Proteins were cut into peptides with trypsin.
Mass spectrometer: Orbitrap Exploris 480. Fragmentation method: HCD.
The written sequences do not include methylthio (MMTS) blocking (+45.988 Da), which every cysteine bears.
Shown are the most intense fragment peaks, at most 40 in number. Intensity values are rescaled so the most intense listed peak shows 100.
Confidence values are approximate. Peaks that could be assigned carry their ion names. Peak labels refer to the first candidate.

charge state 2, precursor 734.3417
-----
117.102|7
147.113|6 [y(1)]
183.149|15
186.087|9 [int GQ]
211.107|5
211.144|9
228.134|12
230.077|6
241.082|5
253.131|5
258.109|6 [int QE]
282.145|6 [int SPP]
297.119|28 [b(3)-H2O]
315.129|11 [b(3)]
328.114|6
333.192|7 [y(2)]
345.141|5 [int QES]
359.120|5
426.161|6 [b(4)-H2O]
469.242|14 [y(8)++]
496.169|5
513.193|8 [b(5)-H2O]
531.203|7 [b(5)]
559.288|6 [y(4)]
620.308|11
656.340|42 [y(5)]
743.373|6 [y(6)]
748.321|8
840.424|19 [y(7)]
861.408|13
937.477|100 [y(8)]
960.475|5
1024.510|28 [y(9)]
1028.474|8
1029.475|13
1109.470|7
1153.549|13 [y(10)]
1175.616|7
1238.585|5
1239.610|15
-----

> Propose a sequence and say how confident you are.
EGQESPPSPPEWK
Conf.: 99%
Lower-ranked matches: n/a

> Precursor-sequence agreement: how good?
Computed m/z 734.3412, giving +0.7 ppm error.

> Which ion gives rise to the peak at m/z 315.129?
The m/z 315.129 peak is b(3), meaning the first 3 residues (EGQ), charge 1+.